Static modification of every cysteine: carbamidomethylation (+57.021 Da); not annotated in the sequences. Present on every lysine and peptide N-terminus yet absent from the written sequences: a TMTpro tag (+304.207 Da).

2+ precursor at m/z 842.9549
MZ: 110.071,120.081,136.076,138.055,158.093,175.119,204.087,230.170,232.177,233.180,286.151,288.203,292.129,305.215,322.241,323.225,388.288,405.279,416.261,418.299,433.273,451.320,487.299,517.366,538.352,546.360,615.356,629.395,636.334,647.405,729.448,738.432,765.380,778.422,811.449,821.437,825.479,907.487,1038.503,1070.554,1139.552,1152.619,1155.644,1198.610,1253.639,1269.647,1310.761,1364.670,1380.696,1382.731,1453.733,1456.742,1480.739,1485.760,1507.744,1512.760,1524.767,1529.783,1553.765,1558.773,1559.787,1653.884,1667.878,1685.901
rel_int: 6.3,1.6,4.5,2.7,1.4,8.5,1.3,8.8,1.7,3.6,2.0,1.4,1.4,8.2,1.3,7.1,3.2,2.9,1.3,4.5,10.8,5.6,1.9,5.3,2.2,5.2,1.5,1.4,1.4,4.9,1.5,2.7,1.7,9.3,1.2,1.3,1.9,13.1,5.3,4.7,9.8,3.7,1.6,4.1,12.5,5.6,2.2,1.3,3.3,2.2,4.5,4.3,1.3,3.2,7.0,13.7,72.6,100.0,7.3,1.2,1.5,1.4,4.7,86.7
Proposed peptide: QLTMEYQALQR
Estimated confidence: 0.99
Modifications: only the fixed ones
Molecular formula: C67[13C]7H122N18[15N]2O22S
Precursor mass error: +0.8 ppm
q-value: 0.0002
Protein: Janus kinase and microtubule interacting protein 3 (Jakmip3, D3ZXX4)
Taxon: Rattus norvegicus
Marked peaks: immonium Y at 136.076 | y1-NH3 at 158.093 | y1 at 175.119 | y2-NH3 at 286.151 | whole tag at 305.215 | a1 at 405.279 | y3 at 416.261 | b1 at 433.273 | y4 at 487.299 | b2 at 546.360 | y5 at 615.356 | b3-H2O at 629.395 | b3 at 647.405 | y6 at 778.422 | b5 at 907.487 | y8 at 1038.503 | b6 at 1070.554 | y9 at 1139.552 | b7 at 1198.610 | b8 at 1269.647 | b9 at 1382.731

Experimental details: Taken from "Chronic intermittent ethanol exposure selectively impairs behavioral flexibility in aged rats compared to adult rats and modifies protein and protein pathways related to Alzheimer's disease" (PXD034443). Organism of origin: Rattus norvegicus. Digest: trypsin. Instrument = Q Exactive HF.